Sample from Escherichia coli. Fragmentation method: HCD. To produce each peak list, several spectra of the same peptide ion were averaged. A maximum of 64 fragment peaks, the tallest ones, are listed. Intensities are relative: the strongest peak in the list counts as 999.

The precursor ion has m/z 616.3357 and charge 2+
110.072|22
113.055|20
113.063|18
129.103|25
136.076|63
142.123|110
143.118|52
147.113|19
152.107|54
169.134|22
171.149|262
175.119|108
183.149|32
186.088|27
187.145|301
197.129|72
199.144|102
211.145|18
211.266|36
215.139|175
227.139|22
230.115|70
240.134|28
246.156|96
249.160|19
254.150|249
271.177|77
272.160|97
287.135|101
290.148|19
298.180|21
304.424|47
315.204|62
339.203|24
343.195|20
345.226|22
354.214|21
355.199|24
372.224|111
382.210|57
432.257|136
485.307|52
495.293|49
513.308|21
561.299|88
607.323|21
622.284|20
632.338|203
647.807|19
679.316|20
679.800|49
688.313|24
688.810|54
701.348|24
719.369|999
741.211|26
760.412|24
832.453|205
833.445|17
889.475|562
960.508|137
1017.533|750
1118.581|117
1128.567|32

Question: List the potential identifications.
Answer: LTGAGISAESGIR (0.99)

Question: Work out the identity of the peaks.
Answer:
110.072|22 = unassigned
113.055|20 = unassigned
113.063|18 = unassigned
129.103|25 = unassigned
136.076|63 = unassigned
142.123|110 = unassigned
143.118|52 = unassigned
147.113|19 = unassigned
152.107|54 = unassigned
169.134|22 = unassigned
171.149|262 = unassigned
175.119|108 = y(1)
183.149|32 = unassigned
186.088|27 = internal GAG
187.145|301 = a(2)
197.129|72 = b(2)-H2O
199.144|102 = unassigned
211.145|18 = unassigned
211.266|36 = unassigned
215.139|175 = b(2)
227.139|22 = unassigned
230.115|70 = internal TGA
240.134|28 = unassigned
246.156|96 = unassigned
249.160|19 = unassigned
254.150|249 = b(3)-H2O
271.177|77 = y(2)-NH3
272.160|97 = b(3)
287.135|101 = internal TGAG
290.148|19 = unassigned
298.180|21 = unassigned
304.424|47 = unassigned
315.204|62 = a(4)
339.203|24 = unassigned
343.195|20 = b(4)
345.226|22 = y(3)
354.214|21 = unassigned
355.199|24 = unassigned
372.224|111 = unassigned
382.210|57 = b(5)-H2O
432.257|136 = y(4)
485.307|52 = a(6)
495.293|49 = b(6)-H2O
513.308|21 = b(6)
561.299|88 = y(5)
607.323|21 = unassigned
622.284|20 = unassigned
632.338|203 = y(6)
647.807|19 = unassigned
679.316|20 = unassigned
679.800|49 = unassigned
688.313|24 = unassigned
688.810|54 = unassigned
701.348|24 = unassigned
719.369|999 = y(7)
741.211|26 = unassigned
760.412|24 = unassigned
832.453|205 = y(8)
833.445|17 = y(8) iso1
889.475|562 = y(9)
960.508|137 = y(10)
1017.533|750 = y(11)
1118.581|117 = y(12)
1128.567|32 = unassigned

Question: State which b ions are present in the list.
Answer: b2, b3, b4 and b6.

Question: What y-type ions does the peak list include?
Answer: y1, y3, y4, y5, y6, y7, y8, y9, y10, y11 and y12.

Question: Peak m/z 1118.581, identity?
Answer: The annotation at m/z 1118.581 is y(12), which stands for the last 12 residues (TGAGISAESGIR), charge 1+.